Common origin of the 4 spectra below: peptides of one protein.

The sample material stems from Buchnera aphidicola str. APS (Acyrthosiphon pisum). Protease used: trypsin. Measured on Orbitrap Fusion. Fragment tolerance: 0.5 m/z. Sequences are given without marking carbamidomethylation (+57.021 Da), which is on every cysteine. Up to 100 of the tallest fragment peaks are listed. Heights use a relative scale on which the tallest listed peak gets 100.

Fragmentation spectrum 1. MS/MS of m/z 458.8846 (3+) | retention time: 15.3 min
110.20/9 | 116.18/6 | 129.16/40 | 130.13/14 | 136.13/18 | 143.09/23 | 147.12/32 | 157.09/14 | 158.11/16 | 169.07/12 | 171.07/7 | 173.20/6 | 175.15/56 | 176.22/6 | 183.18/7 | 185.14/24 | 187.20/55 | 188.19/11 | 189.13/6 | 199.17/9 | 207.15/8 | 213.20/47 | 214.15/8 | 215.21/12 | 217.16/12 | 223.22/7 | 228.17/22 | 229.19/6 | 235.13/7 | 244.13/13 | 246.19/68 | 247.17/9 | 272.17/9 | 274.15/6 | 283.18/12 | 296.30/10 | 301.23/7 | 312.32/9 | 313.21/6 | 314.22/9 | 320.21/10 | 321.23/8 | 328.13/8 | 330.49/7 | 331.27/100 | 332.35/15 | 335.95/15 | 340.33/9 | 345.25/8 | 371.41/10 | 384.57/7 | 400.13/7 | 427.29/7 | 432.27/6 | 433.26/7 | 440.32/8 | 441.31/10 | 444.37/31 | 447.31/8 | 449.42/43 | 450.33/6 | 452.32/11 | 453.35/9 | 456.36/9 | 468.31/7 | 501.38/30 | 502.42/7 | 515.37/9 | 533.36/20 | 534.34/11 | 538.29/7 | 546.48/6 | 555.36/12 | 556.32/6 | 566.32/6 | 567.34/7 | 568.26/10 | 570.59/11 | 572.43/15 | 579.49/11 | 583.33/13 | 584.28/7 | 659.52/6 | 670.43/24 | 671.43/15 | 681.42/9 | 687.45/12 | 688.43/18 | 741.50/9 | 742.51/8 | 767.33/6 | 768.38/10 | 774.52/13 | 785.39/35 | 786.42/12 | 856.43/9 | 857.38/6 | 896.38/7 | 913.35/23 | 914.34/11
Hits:
  EGNYHSDAGIGVR, very high, 99%
Fragment annotation: 175.15 y1, 331.27 y3, 444.37 y4, 501.38 y5, 572.43 y6, 687.45 y7, 774.52 y8, 456.36 y9++, 187.20 b2, 688.43 b6, 314.22 y3-NH3, 427.29 y4-NH3, 283.18 b3-H2O, 583.33 b5-H2O, 785.39 b7-H2O, 856.43 b8-H2O, 110.20 imm. H, 136.13 imm. Y, 502.42 y5 isotope, 786.42 b7-H2O isotope

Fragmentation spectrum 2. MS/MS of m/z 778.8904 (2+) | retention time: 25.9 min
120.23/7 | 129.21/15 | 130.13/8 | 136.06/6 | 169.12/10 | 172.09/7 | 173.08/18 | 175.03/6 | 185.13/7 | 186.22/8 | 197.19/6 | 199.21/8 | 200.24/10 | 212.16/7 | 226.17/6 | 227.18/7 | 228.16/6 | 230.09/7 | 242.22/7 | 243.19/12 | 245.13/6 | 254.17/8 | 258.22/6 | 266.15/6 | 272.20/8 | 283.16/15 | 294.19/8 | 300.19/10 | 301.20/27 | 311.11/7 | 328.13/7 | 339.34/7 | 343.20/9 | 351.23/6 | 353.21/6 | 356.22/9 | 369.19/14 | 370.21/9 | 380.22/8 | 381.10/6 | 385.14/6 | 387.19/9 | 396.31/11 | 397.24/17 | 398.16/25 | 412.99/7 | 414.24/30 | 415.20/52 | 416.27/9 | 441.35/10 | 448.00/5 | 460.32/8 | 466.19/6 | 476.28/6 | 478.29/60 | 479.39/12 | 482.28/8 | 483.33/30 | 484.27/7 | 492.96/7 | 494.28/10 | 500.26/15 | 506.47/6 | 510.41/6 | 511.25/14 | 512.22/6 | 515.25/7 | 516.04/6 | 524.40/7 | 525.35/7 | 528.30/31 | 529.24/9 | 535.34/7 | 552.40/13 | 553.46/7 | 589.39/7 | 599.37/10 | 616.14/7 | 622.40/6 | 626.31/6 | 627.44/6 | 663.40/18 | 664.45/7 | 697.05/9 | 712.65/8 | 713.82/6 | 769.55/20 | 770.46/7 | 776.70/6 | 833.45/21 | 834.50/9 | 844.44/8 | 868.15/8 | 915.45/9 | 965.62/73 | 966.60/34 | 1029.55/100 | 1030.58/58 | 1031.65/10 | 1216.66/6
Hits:
  DGQNIPVGIGQPSM[+15.9949]K, very high, 99%
Fragment annotation: 294.19 y2, 478.29 y4, 663.40 y6, 833.45 y8, 1029.55 y10, 173.08 b2, 301.20 b3, 415.20 b4, 528.30 b5, 129.21 y1-H2O, 460.32 y4-H2O, 589.39 y5-NH3, 283.16 b3-H2O, 397.24 b4-H2O, 398.16 b4-NH3, 510.41 b5-H2O, 511.25 b5-NH3, 387.19 a4, 500.26 a5, 416.27 b4 isotope, 479.39 y4 isotope, 512.22 b5-NH3 isotope, 529.24 b5 isotope, 664.45 y6 isotope, 834.50 y8 isotope, 1030.58 y10 isotope

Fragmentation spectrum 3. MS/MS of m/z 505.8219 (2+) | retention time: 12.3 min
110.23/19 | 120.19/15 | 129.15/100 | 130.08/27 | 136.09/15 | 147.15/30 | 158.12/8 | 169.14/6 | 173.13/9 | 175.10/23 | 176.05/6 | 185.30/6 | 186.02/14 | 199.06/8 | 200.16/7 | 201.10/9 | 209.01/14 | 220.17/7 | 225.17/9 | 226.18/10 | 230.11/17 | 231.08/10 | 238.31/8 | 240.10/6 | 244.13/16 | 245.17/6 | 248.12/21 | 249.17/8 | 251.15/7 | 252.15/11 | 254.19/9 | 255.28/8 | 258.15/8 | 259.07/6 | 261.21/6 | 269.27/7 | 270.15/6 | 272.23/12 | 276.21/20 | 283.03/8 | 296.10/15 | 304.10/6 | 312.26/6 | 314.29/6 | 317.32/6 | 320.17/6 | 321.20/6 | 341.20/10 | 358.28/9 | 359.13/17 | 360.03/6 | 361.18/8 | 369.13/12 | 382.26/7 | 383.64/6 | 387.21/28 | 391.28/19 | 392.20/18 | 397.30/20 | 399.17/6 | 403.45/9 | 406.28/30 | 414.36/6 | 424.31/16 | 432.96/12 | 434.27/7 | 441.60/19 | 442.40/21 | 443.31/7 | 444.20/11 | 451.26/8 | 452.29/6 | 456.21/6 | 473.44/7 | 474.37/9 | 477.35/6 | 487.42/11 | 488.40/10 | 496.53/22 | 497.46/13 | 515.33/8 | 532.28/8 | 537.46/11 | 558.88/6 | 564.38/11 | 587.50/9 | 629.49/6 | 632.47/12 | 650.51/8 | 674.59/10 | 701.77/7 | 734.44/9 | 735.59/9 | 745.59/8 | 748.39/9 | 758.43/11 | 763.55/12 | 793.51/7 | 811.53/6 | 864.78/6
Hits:
  KAHSIILTK, very high, 99%
Fragment annotation: 147.15 y1, 248.12 y2, 361.18 y3, 474.37 y4, 587.50 y5, 674.59 y6, 811.53 y7, 424.31 b4, 537.46 b5, 650.51 b6, 763.55 b7, 129.15 y1-H2O, 793.51 y7-H2O, 320.17 b3-NH3, 632.47 b6-H2O, 745.59 b7-H2O, 406.28 b4-H2O or y7++, 110.23 imm. H

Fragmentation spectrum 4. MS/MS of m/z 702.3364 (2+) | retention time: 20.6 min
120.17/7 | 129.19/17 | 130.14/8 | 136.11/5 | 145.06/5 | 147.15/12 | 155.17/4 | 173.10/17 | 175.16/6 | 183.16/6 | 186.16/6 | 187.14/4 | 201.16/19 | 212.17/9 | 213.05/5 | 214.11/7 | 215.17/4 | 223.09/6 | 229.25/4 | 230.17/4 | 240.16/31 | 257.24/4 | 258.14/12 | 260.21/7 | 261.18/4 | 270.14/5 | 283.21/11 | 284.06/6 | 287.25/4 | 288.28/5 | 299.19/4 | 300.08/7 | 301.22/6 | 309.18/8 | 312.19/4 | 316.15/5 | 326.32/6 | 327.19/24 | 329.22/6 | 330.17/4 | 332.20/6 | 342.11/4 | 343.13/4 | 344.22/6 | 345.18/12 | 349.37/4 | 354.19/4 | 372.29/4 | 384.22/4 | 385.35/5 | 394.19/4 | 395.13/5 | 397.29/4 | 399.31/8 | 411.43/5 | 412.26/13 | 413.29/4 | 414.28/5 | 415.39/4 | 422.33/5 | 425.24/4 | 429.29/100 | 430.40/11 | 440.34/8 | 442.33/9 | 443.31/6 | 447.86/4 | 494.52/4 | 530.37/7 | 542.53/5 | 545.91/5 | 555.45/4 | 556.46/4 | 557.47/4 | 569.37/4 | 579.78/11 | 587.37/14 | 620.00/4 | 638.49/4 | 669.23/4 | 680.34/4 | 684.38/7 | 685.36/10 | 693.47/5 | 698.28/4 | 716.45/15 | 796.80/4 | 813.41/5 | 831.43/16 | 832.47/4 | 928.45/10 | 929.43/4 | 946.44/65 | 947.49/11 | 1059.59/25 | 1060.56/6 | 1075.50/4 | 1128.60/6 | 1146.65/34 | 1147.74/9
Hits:
  GSLSIDDEGTPGQK, very high, 99%
Fragment annotation: 147.15 y1, 332.20 y3, 429.29 y4, 530.37 y5, 587.37 y6, 716.45 y7, 831.43 y8, 946.44 y9, 1059.59 y10, 1146.65 y11, 145.06 b2, 258.14 b3, 345.18 b4, 129.19 y1-H2O, 257.24 y2-H2O, 412.26 y4-NH3, 569.37 y6-H2O, 813.41 y8-H2O, 928.45 y9-H2O, 1128.60 y11-H2O, 240.16 b3-H2O, 327.19 b4-H2O, 440.34 b5-H2O, 413.29 y4-NH3 isotope, 430.40 y4 isotope, 832.47 y8 isotope, 947.49 y9 isotope, 1060.56 y10 isotope, 1147.74 y11 isotope

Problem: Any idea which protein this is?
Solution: Metalloprotease TldD homolog (tldD, P57478).

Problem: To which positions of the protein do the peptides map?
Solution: EGNYHSDAGIGVR (57-69), KAHSIILTK (95-103), GSLSIDDEGTPGQK (309-322), DGQNIPVGIGQPSMK (459-473).

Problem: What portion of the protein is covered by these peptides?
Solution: 51 out of 483 residues (11%).